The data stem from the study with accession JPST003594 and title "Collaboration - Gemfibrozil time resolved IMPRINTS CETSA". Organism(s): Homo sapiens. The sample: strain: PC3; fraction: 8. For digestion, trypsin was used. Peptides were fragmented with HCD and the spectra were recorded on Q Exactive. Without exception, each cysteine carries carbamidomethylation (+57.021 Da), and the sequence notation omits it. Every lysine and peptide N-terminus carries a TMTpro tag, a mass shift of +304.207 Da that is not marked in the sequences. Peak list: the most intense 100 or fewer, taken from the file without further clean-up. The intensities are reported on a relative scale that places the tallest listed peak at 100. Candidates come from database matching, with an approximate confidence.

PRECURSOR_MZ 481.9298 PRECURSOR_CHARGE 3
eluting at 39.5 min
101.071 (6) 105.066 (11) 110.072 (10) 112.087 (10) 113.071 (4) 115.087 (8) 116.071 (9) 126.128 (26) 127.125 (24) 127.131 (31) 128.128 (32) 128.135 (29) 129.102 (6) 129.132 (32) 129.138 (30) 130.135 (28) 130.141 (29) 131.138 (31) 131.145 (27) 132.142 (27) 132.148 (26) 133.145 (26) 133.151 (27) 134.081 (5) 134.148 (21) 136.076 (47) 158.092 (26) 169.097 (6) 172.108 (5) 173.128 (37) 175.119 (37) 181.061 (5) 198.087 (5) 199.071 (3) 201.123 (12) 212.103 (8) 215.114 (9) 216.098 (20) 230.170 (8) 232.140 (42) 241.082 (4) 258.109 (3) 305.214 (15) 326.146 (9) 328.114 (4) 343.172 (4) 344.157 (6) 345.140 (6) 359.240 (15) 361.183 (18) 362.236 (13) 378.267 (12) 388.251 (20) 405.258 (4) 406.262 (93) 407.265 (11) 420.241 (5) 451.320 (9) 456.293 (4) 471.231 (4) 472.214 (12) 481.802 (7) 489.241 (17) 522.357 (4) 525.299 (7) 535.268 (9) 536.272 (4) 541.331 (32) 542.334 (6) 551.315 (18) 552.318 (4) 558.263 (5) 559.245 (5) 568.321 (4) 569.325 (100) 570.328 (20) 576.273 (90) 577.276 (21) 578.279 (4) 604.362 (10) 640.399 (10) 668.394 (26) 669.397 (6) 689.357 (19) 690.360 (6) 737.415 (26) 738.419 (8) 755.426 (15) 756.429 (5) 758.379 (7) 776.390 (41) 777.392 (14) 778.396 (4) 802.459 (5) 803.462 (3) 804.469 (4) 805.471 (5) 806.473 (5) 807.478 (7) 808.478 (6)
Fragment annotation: 569.325 b2+; 406.262 b1+; 576.273 y5+; 136.076 imm Y; 232.140 y2+; 776.390 y7+; 175.119 y1+; 173.128 SL-CO internal; 128.128 tag reporter; 129.132 tag reporter; 541.331 a2+; 127.131 tag reporter; 131.138 tag reporter; 129.138 tag reporter; 130.141 tag reporter; 128.135 tag reporter; 130.135 tag reporter; 131.145 tag reporter; 132.142 tag reporter; 133.151 tag reporter; 158.092 y1-NH3+; 126.128 tag reporter; 132.148 tag reporter; 133.145 tag reporter; 737.415 b4-H2O+; 668.394 b3+; 127.125 tag reporter; 577.276 y5+ isotope; 134.148 tag reporter; 216.098 SQ internal; 570.328 b2+ isotope; 689.357 y6+; 551.315 b2-H2O+; 361.183 y3+; 489.241 y4+; 305.214 tag ion; 755.426 b4+; 777.392 y7+ isotope; 201.123 SL internal; 378.267 a1+; 472.214 y4-NH3+; 407.265 b1+ isotope; 640.399 a3+; 112.087 imm R-NH3; 215.114 y2-NH3+; 738.419 b4-H2O+ isotope; 758.379 y7-H2O+; 101.071 imm Q; 345.140 SQE internal; 669.397 b3+ isotope; 690.360 y6+ isotope; 344.157 y3-NH3+; 542.334 a2+ isotope; 559.245 y5-NH3+; 558.263 y5-H2O+; 756.429 b4+ isotope; 198.087 SQ-H2O internal; 471.231 y4-H2O+; 552.318 b2-H2O+ isotope; 578.279 y5+ 2nd isotope; 343.172 y3-H2O+; 778.396 y7+ 2nd isotope; 258.109 QE internal
Proposed peptides: {"TYVSLSQEGR": 0.99}
Matched intensity: 85% | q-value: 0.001 | Cleavage: one end was not made by the enzyme